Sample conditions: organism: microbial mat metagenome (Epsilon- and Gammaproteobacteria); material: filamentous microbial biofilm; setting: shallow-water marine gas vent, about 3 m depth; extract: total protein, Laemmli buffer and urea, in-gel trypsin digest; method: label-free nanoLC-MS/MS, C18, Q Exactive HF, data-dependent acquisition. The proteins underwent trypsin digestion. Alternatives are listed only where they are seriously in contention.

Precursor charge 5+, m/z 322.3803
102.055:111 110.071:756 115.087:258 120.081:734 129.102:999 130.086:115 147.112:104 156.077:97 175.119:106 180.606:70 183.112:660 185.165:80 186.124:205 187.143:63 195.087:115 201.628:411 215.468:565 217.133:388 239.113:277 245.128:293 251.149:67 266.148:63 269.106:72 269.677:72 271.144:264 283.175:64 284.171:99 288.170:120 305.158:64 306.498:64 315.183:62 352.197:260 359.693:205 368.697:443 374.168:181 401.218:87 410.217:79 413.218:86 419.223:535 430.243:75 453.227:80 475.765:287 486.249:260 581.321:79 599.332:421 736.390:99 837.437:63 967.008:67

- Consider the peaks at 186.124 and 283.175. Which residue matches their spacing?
  Gap: 97.051 | Match: proline (P) | Residue mass: 97.053

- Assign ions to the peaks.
  147.112 [y1], 284.171 [y2], 486.249 [y4], 599.332 [y5], 736.390 [y6], 368.697 [y6²⁺], 837.437 [y7], 419.223 [y7²⁺], 475.765 [y8²⁺], 186.124 [b2], 283.175 [b3], 430.243 [b4], 129.102 [y1-H2O], 130.086 [y1-NH3], 410.217 [y7-H2O²⁺], 266.148 [b3-NH3], 413.218 [b4-NH3], 271.144 [b5-H2O²⁺], 217.133 [internal PF-CO], 239.113 [internal TH], 245.128 [internal PF], 251.149 [internal HL], 269.106 [internal MH], 352.197 [internal LTH], 374.168 [internal PFE], 453.227 [internal HLAM], 102.055 [immonium E], 110.071 [immonium H], 120.081 [immonium F]

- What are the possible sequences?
  GKPFEVLTHLAMHK
How sure: 0.99